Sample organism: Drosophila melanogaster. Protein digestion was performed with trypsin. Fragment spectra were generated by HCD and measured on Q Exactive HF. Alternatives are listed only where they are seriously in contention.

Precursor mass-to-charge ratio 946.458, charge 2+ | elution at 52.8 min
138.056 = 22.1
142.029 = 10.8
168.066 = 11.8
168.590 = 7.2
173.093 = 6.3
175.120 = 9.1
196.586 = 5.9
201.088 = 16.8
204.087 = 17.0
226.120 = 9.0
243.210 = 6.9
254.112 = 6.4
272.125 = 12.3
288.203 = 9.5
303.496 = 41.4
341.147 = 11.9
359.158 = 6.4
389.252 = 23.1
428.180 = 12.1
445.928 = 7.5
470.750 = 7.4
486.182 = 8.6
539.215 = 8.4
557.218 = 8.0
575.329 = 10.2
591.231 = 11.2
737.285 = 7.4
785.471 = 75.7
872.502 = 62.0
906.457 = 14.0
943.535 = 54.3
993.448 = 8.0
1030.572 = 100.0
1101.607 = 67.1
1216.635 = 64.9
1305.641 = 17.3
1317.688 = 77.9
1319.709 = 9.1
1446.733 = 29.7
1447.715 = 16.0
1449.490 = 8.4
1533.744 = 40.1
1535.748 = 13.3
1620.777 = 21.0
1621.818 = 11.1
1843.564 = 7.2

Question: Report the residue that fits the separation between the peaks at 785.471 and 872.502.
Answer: Gap: 87.031 | Match: serine (S) | Residue mass: 87.032

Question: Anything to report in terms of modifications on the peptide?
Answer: No, there is none to report.

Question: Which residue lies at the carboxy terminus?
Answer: It is arginine (R).

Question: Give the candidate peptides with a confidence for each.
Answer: EAASSETDASASPLWTLR
Certainty: very high, 99%

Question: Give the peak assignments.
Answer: y1 at 175.12; y2 at 288.20; y3 at 389.25; y4 at 575.33; y6 at 785.47; y7 at 872.50; y8 at 943.54; y9 at 1030.57; y10 at 1101.61; y11 at 1216.64; y12 at 1317.69; y13 at 1446.73; y14 at 1533.74; y15 at 1620.78; b2 at 201.09; b3 at 272.13; b4 at 359.16; b3-H2O at 254.11; b4-H2O at 341.15; b5-H2O at 428.18; b6-H2O at 557.22; a2 at 173.09

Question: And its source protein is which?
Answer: Bifocal, isoform F (bif, M9PHA0), residues 859 to 876.

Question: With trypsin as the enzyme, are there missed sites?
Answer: It has none.

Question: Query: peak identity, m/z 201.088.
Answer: The signal at m/z 201.088 corresponds to b2, namely the first 2 residues (EA), charge 1+.